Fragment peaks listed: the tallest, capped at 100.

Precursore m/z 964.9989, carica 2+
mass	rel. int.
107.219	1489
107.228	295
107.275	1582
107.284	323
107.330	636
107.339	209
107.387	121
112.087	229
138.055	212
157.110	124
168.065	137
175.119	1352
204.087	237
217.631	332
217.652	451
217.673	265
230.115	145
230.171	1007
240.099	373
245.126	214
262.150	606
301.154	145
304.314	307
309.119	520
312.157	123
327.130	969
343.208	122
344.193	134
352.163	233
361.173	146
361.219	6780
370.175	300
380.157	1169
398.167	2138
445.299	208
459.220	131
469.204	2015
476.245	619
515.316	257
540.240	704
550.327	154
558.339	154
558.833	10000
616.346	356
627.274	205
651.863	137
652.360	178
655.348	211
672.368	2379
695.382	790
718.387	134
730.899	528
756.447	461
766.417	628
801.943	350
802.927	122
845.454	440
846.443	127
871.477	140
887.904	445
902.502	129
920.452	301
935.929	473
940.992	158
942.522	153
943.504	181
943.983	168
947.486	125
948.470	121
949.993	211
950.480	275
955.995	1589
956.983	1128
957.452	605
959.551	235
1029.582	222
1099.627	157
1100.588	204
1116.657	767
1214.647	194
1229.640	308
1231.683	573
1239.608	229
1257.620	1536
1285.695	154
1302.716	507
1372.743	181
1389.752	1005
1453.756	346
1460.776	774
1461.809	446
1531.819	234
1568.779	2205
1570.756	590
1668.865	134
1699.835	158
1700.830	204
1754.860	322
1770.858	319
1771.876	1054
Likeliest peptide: [TMT6plex]-TIDGSQTRTIEDVSR, carrying a sodium ion in place of a proton (+21.982 Da) at an undetermined site (40%); or another sequence or form (60%)
Explained peaks: 112.09 R-17 immonium; 157.11 y_1-18; 175.12 y_1; 230.17 whole tag; 245.13 y_2-17; 262.15 y_2; 343.21 y_3-18; 344.19 y_3-17; 361.22 y_3; 459.22 y_4-17; 476.25 y_4; 616.35 b_4; 627.27 y_5; 651.86 b_10^2; 652.36 b_10^2 13C; 956.00 precursor-18^2; 1285.70 b_10-17; 1302.72 b_10; 1453.76 b_11; 1568.78 b_12; 1754.86 b_14

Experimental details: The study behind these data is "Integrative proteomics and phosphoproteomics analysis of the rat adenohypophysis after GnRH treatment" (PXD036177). The origin of the sample is Rattus norvegicus. Experimental condition: material: adenohypophysis; multiplexed conditions: negative control and GnRH (gonadorelin) treated. The proteins underwent trypsin digestion. Run on Q Exactive HF, fragmented with HCD.